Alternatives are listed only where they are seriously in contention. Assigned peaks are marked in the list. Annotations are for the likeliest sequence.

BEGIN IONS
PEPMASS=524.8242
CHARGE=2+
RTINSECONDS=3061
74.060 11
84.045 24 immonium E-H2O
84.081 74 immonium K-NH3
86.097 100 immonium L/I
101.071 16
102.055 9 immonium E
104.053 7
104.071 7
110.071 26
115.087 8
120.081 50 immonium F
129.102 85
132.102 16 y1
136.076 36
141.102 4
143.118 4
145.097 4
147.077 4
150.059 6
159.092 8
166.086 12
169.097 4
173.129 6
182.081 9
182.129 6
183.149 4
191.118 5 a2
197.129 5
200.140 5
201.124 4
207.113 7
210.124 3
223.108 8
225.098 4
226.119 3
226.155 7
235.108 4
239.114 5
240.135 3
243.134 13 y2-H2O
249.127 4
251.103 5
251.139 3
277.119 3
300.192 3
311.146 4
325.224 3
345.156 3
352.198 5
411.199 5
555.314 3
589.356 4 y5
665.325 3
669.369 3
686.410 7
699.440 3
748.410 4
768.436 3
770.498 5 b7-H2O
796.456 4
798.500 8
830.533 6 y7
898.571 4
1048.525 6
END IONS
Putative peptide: FAKLSKIEL
Probability correct: 0.75
Lower-ranked matches: KAIFELSKI 0.05
Another sequence also explains some of the peaks.
Measured neutral mass: 1047.634 Da

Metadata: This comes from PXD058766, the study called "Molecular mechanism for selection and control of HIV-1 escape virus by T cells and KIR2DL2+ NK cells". Organisms in this study: Homo sapiens and Human immunodeficiency virus 1. Recorded for this sample: strain: CD4.221-C*12:02; material: B lymphoblastoid cells; treatment: HIV-1 NL4-3 PolV472A infection; genotype: virus Pol V472A mutant; time: 3 days post infection; extract: HLA class I peptides (W6/32 immunoprecipitation); fraction: even fraction pool. Enzyme field: none; sample not digested. Acquisition instrument: Q Exactive HF.